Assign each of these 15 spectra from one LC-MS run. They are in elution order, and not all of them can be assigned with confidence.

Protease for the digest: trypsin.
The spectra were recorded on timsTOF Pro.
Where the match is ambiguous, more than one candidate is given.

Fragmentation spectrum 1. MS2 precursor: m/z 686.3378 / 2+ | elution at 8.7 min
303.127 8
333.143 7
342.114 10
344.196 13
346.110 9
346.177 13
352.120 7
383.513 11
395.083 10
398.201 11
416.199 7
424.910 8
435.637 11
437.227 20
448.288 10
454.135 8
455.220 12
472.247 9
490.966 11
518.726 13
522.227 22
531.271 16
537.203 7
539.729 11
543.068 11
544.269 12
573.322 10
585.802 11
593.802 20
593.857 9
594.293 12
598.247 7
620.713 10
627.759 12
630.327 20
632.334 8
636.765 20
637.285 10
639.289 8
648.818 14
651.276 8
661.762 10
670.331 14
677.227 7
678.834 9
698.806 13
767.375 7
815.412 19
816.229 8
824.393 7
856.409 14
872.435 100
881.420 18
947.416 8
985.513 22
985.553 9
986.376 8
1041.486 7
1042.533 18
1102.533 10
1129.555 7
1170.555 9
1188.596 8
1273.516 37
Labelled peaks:
  346.177 y4
  531.271 y6 +GQ
  630.327 y7 +V
  815.412 y9 +QG
  872.435 y10 +G
  985.513 y11 +I
  1042.533 y12 +G
  1129.555 y13 +S
  593.802 y14^2 +G
  670.331 y8-NH3
  648.818 y15-H2O^2
  824.393 b10-NH3
  881.420 b11-NH3
Leading candidate: GQGSGIGQGVGQGGGR
Confidence: 99%
Modified residues: none
Precursor mass error: -2.9 ppm
Backbone bonds with an ion: 9 of 15
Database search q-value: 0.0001

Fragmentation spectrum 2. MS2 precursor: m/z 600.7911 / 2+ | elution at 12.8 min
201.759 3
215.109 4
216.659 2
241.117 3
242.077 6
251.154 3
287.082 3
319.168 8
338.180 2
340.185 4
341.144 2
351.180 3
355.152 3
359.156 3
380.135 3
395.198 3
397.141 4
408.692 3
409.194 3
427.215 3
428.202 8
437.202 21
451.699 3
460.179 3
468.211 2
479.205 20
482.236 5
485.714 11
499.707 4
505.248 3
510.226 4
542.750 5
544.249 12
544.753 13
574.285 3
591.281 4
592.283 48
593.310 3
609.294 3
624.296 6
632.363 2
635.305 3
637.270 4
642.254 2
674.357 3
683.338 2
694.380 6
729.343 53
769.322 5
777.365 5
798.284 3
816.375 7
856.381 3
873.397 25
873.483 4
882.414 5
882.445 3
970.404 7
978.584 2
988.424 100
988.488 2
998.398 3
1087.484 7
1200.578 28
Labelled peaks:
  319.168 y3 +SGR
  479.205 y4 +C[Carbamidomethyl]
  592.283 y5 +L
  729.343 y6 +H
  816.375 y7 +S
  408.692 y7^2
  873.397 y8 +G
  437.202 y8^2
  988.424 y9 +D
  1087.484 y10 +V
  544.249 y10^2
  609.294 b6
  882.414 b8 +LC[Carbamidomethyl]
  970.404 y9-H2O
  485.714 y9-H2O^2
  591.281 b6-H2O
  1200.578 precursor
  338.180 SHL internal
  359.156 VDGS internal
  544.753 y10^2+i
Leading candidate: LVDGSHLC[Carbamidomethyl]SGR
Confidence: 99%
Modified residues: carbamidomethylation on C8
Precursor mass error: -3.4 ppm
Backbone bonds with an ion: 8 of 10
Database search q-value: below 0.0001

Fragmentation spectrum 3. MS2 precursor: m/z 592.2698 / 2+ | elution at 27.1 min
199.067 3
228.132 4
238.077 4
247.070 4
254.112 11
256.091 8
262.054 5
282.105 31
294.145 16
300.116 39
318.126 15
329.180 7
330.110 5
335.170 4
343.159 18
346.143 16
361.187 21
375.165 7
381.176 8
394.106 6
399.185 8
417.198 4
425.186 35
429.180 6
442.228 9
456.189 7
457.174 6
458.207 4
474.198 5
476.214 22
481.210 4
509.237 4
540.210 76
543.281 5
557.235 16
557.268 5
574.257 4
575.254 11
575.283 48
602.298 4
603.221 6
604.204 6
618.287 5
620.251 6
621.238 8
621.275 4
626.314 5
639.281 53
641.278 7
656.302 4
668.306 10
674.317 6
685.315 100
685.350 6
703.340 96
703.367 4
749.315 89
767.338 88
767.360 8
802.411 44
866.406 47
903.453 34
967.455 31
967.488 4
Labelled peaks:
  294.145 y2 +M[Oxidation]K
  425.186 y3 +M
  540.210 y4 +D
  639.281 y5 +V
  767.338 y6 +Q
  866.406 y7 +V
  967.455 y8 +T
  318.126 b3 +DTT
  417.198 b4 +V
  361.187 y3-CH4SO
  476.214 y4-CH4SO
  575.283 y5-CH4SO
  621.275 y5-H2O
  703.340 y6-CH4SO
  749.315 y6-H2O
  375.165 y6-H2O^2
  802.411 y7-CH4SO
  903.453 y8-CH4SO
  199.067 b2-H2O
  300.116 b3-H2O
  399.185 b4-H2O
  626.314 b6-H2O
  329.180 TVQ internal
  343.159 QVD internal
  346.143 VDM internal
  394.106 DMM[Oxidation] internal
  442.228 VQVD internal
  474.198 QVDM internal
Leading candidate: DTTVQVDMM[Oxidation]K
Confidence: 95%
Not ruled out: DTTVQVDM[Oxidation]MK (confidence 5%)
Modified residues: oxidation on M9
Precursor mass error: -0.9 ppm
Backbone bonds with an ion: 7 of 9
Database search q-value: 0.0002

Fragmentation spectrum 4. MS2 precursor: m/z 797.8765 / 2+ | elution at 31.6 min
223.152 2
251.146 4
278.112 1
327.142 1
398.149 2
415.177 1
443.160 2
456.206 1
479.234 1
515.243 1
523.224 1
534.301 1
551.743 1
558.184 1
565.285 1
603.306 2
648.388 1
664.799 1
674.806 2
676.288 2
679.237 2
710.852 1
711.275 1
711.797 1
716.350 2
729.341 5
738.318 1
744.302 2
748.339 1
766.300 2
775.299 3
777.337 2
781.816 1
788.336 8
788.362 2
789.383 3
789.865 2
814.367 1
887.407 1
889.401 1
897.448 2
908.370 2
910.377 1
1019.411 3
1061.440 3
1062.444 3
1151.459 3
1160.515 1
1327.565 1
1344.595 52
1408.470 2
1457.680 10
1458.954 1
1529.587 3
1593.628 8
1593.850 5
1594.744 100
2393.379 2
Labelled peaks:
  603.306 y5
  889.401 y8 +GDN
  1061.440 y10 +GD
  1160.515 y11 +V
  1344.595 y13 +PS
  1457.680 y14 +L
  729.341 y14^2
  251.146 b2 +HL
  534.301 b5 +PSV
  515.243 y4-NH3
  814.367 y7-H2O
  1327.565 y13-NH3
  223.152 a2
  1594.744 precursor
  456.206 PSVGD internal
  1062.444 y10+i
Leading candidate: HLPSVGDGDNADIER
Confidence: 90%
Modified residues: none
Precursor mass error: +0.1 ppm
Backbone bonds with an ion: 6 of 14
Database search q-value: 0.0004
From protein: Hepatocyte growth factor-like protein isoform X1 (LOC113050208, A0A6P6K8R4)

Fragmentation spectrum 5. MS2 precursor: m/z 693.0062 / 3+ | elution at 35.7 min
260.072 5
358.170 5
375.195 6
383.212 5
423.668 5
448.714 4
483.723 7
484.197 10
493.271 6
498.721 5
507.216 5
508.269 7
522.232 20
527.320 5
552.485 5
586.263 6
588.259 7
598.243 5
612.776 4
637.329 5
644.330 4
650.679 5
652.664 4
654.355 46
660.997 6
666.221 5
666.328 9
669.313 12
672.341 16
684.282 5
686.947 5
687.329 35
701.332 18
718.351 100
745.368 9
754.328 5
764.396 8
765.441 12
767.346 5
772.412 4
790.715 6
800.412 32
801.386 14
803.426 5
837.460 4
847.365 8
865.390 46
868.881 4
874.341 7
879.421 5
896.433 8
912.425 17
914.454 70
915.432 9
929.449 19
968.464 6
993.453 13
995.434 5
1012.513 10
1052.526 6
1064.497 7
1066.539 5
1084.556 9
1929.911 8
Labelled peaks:
  375.195 y3 +NNK
  522.232 y4 +M[Oxidation]
  718.351 y6 +PV
  865.390 y7 +M[Oxidation]
  993.453 y8 +Q
  1064.497 y9 +A
  745.368 y13^2
  358.170 b4
  588.259 b6 +ET
  687.329 b7 +V
  800.412 b8 +L
  914.454 b9 +N
  1084.556 b11 +VA
  654.355 y6-CH4SO
  701.332 y6-NH3
  801.386 y7-CH4SO
  929.449 y8-CH4SO
  669.313 b7-H2O
  896.433 b9-H2O
  1066.539 b11-H2O
  772.412 a8
Leading candidate: GKGDETVLNVAQM[Oxidation]PVM[Oxidation]NNK
Confidence: 99%
Modified residues: oxidation on M13 and oxidation on M16
Precursor mass error: -0.6 ppm
Backbone bonds with an ion: 11 of 18
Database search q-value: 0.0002
From protein: Hepatocyte growth factor-like protein isoform X1 (LOC113050208, A0A6P6K8R4)

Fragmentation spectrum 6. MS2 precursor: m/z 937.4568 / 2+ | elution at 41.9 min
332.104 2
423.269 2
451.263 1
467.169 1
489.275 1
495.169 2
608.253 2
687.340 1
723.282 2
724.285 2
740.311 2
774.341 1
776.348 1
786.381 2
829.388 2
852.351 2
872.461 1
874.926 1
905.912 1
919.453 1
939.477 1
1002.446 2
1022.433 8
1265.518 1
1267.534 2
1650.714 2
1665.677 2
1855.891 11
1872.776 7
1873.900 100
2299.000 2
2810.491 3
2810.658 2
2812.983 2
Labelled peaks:
  687.340 y6
  872.461 y8 +GK
  451.263 b4
  786.381 b7 +GDY
  1002.446 b9 +TD
  423.269 a4
  1873.900 precursor
Leading candidate: HTIVGDYTDGKGPEWAK
Confidence: 90%
Modified residues: none
Precursor mass error: -0.8 ppm
Backbone bonds with an ion: 4 of 16
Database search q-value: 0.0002
Likely also present: TDDYLDQPC[Carbamidomethyl]M[Oxidation]ESINR, 2+, precursor 936.89. Ions: b3 332.104, y4 489.275, b4 495.169, b5 608.253, b6 723.282, y8 1022.433, y10 1265.518

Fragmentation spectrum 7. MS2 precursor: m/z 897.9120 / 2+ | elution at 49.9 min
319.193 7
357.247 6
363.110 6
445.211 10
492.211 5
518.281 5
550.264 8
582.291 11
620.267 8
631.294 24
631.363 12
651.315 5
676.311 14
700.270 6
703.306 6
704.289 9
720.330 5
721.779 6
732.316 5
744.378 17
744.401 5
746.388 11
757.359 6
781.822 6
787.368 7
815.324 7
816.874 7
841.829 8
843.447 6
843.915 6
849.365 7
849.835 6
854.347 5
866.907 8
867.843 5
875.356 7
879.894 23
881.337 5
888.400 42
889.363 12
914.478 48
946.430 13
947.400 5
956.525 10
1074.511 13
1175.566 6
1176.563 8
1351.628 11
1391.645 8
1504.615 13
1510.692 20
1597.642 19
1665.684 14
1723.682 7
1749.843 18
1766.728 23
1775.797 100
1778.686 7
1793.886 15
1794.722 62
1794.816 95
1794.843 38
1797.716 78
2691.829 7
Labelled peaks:
  518.281 y4
  631.363 y5 +I
  746.388 y6 +D
  914.478 y8 +PA
  1074.511 y9 +C[Carbamidomethyl]
  1175.566 y10 +T
  492.211 b4
  620.267 b5 +Q
  881.337 b7 +TC[Carbamidomethyl]
  703.306 b6-H2O
  704.289 b6-NH3
  1794.816 precursor
  1176.563 y10+i
Leading candidate: QEFSQTC[Carbamidomethyl]PADIEIEK
Confidence: 90%
Modified residues: carbamidomethylation on C7
Precursor mass error: -2.6 ppm
Backbone bonds with an ion: 7 of 14
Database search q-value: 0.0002

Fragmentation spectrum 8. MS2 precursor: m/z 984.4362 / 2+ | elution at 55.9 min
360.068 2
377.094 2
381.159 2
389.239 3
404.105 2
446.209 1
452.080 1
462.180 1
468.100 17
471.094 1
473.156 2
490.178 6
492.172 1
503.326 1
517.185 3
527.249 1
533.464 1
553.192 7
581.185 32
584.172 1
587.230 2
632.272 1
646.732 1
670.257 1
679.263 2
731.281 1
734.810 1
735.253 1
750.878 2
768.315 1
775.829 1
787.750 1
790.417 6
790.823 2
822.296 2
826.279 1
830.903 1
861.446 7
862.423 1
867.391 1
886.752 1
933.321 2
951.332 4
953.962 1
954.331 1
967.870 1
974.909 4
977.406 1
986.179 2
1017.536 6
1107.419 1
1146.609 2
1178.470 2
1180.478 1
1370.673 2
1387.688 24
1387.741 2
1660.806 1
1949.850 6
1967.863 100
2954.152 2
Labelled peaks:
  389.239 y3 +IEK
  790.417 y6 +C[Carbamidomethyl]QI
  861.446 y7 +A
  1017.536 y9 +GV
  1387.688 y13
  750.878 y14^2 +L
  1660.806 y15 +C[Carbamidomethyl]
  830.903 y15^2
  468.100 b3 +C[Carbamidomethyl]M[Oxidation]C[Carbamidomethyl]
  581.185 b4 +L
  735.253 b6 +PG
  822.296 b7 +S
  951.332 b8 +E
  1107.419 b10 +GV
  1178.470 b11 +A
  1370.673 y13-NH3
  404.105 b3-CH4SO
  517.185 b4-CH4SO
  933.321 b8-H2O
  553.192 a4
  1967.863 precursor
Leading candidate: C[Carbamidomethyl]M[Oxidation]C[Carbamidomethyl]LPGSEGVAC[Carbamidomethyl]QIIEK
Confidence: 99%
Modified residues: carbamidomethylation on C1, oxidation on M2, carbamidomethylation on C3 and carbamidomethylation on C12
Precursor mass error: -2.1 ppm
Backbone bonds with an ion: 9 of 16
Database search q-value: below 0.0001

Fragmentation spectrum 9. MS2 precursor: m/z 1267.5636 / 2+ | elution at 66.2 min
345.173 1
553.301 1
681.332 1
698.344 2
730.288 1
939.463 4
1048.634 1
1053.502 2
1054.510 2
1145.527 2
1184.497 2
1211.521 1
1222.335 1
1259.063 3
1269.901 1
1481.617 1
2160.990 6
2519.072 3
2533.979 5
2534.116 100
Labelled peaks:
  1184.497 y11
  1481.617 y14 +PAE
  2160.990 y20
  1145.527 y21^2 +E
  939.463 b8
  1053.502 b9 +N
  2534.116 precursor
  1054.510 b9+i
Leading candidate: DEEPILELNPAENTDSESTESSK
Confidence: 60%

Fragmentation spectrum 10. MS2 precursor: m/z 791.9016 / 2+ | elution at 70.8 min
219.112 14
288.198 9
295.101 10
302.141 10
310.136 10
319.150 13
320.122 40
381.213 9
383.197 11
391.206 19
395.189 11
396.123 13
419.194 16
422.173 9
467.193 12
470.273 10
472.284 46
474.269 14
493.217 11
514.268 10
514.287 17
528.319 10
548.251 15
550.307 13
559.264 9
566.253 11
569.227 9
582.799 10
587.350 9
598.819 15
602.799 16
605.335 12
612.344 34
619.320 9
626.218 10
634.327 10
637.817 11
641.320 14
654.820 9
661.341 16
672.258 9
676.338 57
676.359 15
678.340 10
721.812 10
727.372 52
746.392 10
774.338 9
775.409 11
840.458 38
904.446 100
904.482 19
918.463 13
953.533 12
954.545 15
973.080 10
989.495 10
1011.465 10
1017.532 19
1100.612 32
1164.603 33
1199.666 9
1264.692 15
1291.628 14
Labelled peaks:
  288.198 y2 +LR
  472.284 y4 +PS
  619.320 y5 +M[Oxidation]
  676.338 y6 +G
  904.446 y8 +LD
  1017.532 y9 +L
  1164.603 y10 +F
  582.799 y10^2
  320.122 b3 +TAM[Oxidation]
  419.194 b4 +V
  566.253 b5 +F
  612.344 y6-CH4SO
  727.372 y7-CH4SO
  774.338 y7-NH3
  953.533 y9-CH4SO
  1199.666 y11-CH4SO
  548.251 b5-H2O
  661.341 b6-H2O
Leading candidate: TAM[Oxidation]VFLLDGM[Oxidation]PSLR
Confidence: 99%
Modified residues: oxidation on M3 and oxidation on M10
Precursor mass error: -0.5 ppm
Backbone bonds with an ion: 8 of 13
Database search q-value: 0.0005
From protein: Complement C5-like (LOC113080102, A0A6P6NJ04)

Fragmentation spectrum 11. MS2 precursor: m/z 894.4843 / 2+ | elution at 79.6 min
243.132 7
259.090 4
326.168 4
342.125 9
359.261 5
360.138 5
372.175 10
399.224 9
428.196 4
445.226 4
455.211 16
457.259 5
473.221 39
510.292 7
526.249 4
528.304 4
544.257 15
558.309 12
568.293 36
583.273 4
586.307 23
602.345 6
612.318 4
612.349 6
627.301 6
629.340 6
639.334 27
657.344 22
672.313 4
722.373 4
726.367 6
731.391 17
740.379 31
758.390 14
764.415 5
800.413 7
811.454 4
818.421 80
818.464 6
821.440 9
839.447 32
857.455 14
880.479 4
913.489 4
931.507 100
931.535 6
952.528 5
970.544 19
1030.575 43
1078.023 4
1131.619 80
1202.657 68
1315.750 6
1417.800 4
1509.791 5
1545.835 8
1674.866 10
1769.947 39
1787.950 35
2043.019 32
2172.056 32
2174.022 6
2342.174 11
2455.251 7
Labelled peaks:
  359.261 y3 +VLK
  602.345 y5 +NE
  731.391 y6 +E
  818.421 y7 +S
  931.507 y8 +L
  1030.575 y9 +V
  1131.619 y10 +T
  1202.657 y11 +A
  1315.750 y12 +L
  1545.835 y14 +ET
  1674.866 y15 +E
  243.132 b2 +LE
  372.175 b3 +E
  473.221 b4 +T
  586.307 b5 +L
  657.344 b6 +A
  758.390 b7 +T
  857.455 b8 +V
  970.544 b9 +L
  800.413 y7-H2O
  913.489 y8-H2O
  457.259 y8-H2O^2
  764.415 y14-H2O^2
  455.211 b4-H2O
  568.293 b5-H2O
  639.334 b6-H2O
  740.379 b7-H2O
  839.447 b8-H2O
  952.528 b9-H2O
  445.226 a4
  558.309 a5
  1787.950 precursor
  259.090 EE internal
  342.125 EET-H2O internal
  360.138 EET internal
Leading candidate: LEETLATVLSENEVLK
Confidence: 99%
Modified residues: none
Precursor mass error: -1.3 ppm
Backbone bonds with an ion: 12 of 15
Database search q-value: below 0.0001
From protein: Complement C1q-like protein 4 (LOC113119799, A0A6P6RIG3)
Likely also present: EVLGIEGPVDAAFVC[Carbamidomethyl]ADHHIAHVVK, 3+, precursor 895.12. Ions: b4 399.224, y19 2043.019, y20 2172.056, y22 2342.174, y23 2455.251

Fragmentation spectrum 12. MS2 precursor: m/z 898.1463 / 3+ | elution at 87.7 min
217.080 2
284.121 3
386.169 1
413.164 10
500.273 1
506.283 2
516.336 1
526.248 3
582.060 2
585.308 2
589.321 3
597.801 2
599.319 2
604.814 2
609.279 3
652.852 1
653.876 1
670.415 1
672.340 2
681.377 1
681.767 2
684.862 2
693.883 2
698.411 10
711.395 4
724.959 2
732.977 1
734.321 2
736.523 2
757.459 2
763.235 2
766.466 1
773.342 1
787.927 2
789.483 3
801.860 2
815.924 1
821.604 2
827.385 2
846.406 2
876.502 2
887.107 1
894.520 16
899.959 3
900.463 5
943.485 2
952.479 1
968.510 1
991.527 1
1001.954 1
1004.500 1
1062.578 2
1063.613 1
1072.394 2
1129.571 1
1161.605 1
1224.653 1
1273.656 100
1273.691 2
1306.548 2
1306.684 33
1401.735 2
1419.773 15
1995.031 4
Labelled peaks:
  789.483 y7
  876.502 y8 +S
  991.527 y9 +D
  1062.578 y10 +A
  1273.656 y13 +PGG
  693.883 y14^2 +I
  899.959 y18^2
  1995.031 y20 +PV
  698.411 b6
  894.520 b8 +PV
  589.321 b11^2 +PAD
  1306.684 b12 +E
  1419.773 b13 +I
  815.924 b16^2 +PGG
  952.479 b19^2 +ADS
  684.862 y14-H2O^2
  681.377 b6-NH3
  1401.735 b13-H2O
  900.463 b18-NH3^2
  943.485 b19-H2O^2
  670.415 a6
  217.080 SE internal
  413.164 PADE internal
  526.248 PADEI internal
Leading candidate: KIDIDIPVPADEIPGGADSEISLSLK
Confidence: 90%
Modified residues: none
Precursor mass error: -1.8 ppm
Backbone bonds with an ion: 9 of 25
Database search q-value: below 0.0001
From protein: Complement C4 (c4, A0A6P6LD37)

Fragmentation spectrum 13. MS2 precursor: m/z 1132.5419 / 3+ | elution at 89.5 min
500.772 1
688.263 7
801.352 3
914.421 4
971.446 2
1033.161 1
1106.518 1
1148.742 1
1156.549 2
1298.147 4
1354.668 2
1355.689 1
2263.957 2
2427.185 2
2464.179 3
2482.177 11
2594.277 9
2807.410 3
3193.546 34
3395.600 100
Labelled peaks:
  1156.549 y19^2
  2482.177 y21 +GI
  1298.147 y22^2 +L
  1354.668 y23^2 +I
  2807.410 y24 +V
  3193.546 y27 +PC[Carbamidomethyl]E
  688.263 b6
  801.352 b7 +I
  914.421 b8 +L
  971.446 b9 +G
  2464.179 y21-H2O
  3395.600 precursor
Leading candidate: SDPC[Carbamidomethyl]EVILGITLEETEC[Carbamidomethyl]HIVNPKPLDEC[Carbamidomethyl]K
Confidence: 90%
Modified residues: carbamidomethylation on C4, carbamidomethylation on C17 and carbamidomethylation on C28
Precursor mass error: -1.7 ppm
Backbone bonds with an ion: 7 of 28
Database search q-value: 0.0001
From protein: Antihemorrhagic factor cHLP-B (ahsg1, A0A6P6J1V4)

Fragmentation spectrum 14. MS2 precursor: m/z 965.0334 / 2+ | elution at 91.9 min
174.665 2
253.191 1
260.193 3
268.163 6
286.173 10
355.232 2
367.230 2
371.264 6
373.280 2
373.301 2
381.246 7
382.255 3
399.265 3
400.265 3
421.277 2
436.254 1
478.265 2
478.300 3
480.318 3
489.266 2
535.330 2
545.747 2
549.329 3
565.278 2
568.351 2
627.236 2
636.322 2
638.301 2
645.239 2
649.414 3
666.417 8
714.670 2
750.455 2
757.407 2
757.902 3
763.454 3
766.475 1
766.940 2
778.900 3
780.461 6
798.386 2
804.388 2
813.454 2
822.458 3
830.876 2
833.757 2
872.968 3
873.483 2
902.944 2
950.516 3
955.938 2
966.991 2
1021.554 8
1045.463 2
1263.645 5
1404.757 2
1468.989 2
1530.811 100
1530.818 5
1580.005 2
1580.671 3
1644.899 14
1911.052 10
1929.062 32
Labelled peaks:
  260.193 y2 +LK
  373.280 y3 +L
  950.516 y8
  1021.554 y9 +A
  1263.645 y11 +NQ
  1530.818 y14 +PAV
  822.458 y15^2 +L
  872.968 y16^2 +T
  286.173 b3 +ALT
  399.265 b4 +L
  666.417 b7 +PAV
  780.461 b8 +N
  757.407 y14-NH3^2
  813.454 y15-H2O^2
  268.163 b3-H2O
  381.246 b4-H2O
  478.300 b5-H2O
  549.329 b6-H2O
  371.264 a4
  1929.062 precursor
  489.266 FDLL internal
  757.902 y14-NH3^2+i
Leading candidate: ALTLPAVNQASDFDLLLK
Confidence: 99%
Modified residues: none
Precursor mass error: -5.0 ppm
Backbone bonds with an ion: 9 of 17
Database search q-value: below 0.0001

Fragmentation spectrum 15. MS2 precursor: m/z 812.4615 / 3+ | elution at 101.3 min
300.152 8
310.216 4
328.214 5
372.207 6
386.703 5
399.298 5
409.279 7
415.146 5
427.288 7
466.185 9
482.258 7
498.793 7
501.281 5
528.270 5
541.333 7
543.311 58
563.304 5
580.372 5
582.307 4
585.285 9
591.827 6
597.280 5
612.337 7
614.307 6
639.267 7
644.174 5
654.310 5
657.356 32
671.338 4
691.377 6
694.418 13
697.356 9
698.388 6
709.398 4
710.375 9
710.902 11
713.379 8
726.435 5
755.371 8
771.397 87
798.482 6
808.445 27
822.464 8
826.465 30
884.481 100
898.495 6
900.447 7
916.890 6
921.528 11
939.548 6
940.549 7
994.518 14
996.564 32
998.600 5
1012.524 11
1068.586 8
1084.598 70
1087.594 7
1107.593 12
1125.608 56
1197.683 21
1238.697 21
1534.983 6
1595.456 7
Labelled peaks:
  543.311 y5
  657.356 y6 +N
  771.397 y7 +N
  884.481 y8 +I
  1084.598 y10 +SI
  1197.683 y11 +L
  427.288 b4
  541.333 b5 +N
  826.465 b8 +GEV
  939.548 b9 +L
  996.564 b10 +G
  1125.608 b11 +E
  1238.697 b12 +L
  409.279 b4-H2O
  710.375 b7-NH3
  808.445 b8-H2O
  921.528 b9-H2O
  1107.593 b11-H2O
  399.298 a4
  300.152 LGE internal
  940.549 b9+i
Leading candidate: ILTVNGEVLGELLSIINNPEGLK
Confidence: 99%
Modified residues: none
Precursor mass error: -2.3 ppm
Backbone bonds with an ion: 12 of 22
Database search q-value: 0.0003
From protein: Complement C5-like (LOC113080102, A0A6P6NJ04)